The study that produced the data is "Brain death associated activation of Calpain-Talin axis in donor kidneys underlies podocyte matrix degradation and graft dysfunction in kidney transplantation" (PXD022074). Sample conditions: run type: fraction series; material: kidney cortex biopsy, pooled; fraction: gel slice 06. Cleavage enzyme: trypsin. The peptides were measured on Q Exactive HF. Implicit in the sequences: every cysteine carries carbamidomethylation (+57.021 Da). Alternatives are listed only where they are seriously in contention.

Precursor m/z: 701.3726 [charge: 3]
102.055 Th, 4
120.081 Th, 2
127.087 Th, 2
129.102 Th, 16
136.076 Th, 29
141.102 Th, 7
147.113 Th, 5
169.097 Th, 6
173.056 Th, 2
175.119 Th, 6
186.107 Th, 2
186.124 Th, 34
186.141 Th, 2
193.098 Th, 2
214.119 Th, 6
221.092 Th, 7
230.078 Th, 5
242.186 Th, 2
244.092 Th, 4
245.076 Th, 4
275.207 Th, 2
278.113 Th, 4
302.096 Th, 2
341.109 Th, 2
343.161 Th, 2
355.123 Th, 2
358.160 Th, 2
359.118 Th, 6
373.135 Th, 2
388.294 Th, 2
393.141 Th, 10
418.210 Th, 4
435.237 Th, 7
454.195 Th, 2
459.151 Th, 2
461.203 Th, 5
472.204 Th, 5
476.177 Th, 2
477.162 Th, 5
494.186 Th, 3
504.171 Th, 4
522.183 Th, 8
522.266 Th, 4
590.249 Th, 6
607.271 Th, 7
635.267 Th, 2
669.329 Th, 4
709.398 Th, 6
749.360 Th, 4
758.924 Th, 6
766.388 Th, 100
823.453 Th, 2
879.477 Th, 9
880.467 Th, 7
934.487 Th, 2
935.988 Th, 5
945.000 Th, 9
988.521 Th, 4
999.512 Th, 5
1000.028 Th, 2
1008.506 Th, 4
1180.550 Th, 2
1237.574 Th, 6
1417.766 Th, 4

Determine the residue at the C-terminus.
That is lysine (K).

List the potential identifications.
NVENEVSTLKDQLEDLKK, 99%

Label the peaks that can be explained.
147.113,y(1)
275.207,y(2)
388.294,y(3)
988.521,y(8)
1417.766,y(12)
709.398,y(12) 2+
758.924,y(13) 2+
823.453,y(14) 2+
880.467,y(15) 2+
945.000,y(16) 2+
214.119,b(2)
343.161,b(3)
129.102,y(1)-H2O
935.988,y(16)-H2O 2+
186.124,a(2)
355.123,internal ENE-H2O
358.160,internal LED
373.135,internal ENE
472.204,internal VENE
102.055,imm(E)

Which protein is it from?
Rho-associated protein kinase 1 (ROCK1, Q13464), residues 511 to 528.